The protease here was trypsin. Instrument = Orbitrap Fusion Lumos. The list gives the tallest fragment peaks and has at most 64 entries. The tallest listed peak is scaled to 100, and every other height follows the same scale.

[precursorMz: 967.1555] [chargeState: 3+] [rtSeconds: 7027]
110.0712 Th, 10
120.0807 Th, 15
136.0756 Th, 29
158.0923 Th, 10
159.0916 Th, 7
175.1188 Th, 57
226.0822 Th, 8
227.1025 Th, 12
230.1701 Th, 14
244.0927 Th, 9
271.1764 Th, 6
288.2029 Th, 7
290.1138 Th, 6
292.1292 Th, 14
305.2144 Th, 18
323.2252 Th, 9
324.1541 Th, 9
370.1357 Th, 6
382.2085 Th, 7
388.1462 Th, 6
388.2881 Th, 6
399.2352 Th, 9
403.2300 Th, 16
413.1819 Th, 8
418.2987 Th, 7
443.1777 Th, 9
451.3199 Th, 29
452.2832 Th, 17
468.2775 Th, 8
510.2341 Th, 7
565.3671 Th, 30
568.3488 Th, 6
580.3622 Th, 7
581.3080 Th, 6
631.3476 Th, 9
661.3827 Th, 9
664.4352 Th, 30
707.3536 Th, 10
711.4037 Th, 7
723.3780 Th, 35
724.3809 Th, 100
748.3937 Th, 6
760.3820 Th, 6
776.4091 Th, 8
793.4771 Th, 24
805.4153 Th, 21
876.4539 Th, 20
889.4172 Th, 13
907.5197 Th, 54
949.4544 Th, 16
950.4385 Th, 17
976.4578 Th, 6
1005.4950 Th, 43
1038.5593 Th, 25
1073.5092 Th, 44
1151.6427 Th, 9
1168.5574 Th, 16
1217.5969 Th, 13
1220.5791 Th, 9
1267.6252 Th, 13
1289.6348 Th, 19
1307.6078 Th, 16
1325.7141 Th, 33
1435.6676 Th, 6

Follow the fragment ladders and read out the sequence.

The precursor at m/z 967.1555, charge 3+, has a neutral mass of 2898.445 Da.

y series, reading in from the C-terminus, initial value water plus a proton (19.018):
y1 175.1188: +156.1010 = R
y3 403.2300: +228.1112 = a gap that fits D + L/I, or E + V, or M + P (order open)
y 760.3820: +357.1520 = a stretch of undetermined residues
y 889.4172: +129.0352 = E
y 976.4578: +87.0406 = S
y 1073.5092: +97.0514 = P
y 1220.5791: +147.0699 = F
y 1307.6078: +87.0287 = S
y 1435.6676: +128.0598 = Q
From the final y ion to the whole peptide (MH+): 1463.78 = a stretch of undetermined residues

Starting from a proton (1.007), the b series reads from the N-terminus:
b1 452.2832: +451.2759 = F with the terminal +304.21
b2 565.3671: +113.0839 = L/I
b3 664.4352: +99.0681 = V
b4 793.4771: +129.0419 = E
b5 907.5197: +114.0426 = N
b6 1038.5593: +131.0396 = M
b7 1151.6427: +113.0834 = L/I

b 1151.6427 plus y 1435.6676 differs from the neutral mass plus two protons by 313.15 = a stretch of undetermined residues

Sequence with mass gaps: [TMTpro]-FLVENML<313.15>QSFPSE<357.1520><228.1112>R. L stands for leucine or isoleucine, which have the same mass.

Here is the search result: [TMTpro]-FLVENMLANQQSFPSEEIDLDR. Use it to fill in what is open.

313.15 = ANQ (calculated 313.139)
357.1520 = EID (calculated 357.154)
228.1112 = LD (calculated 228.111)
Total: 2898.439 Da calculated, 2898.445 Da from the precursor.

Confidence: 0.99
Fragment annotation: 175.1188 = y1; 403.2300 = y3; 760.3820 = y6; 889.4172 = y7; 976.4578 = y8; 1073.5092 = y9; 1220.5791 = y10; 1307.6078 = y11; 1435.6676 = y12; 452.2832 = b1; 565.3671 = b2; 664.4352 = b3; 793.4771 = b4; 907.5197 = b5; 1038.5593 = b6; 1151.6427 = b7; 158.0923 = y1-NH3; 443.1777 = internal-PSEE; 120.0807 = imm. F; 305.2144 = tag ion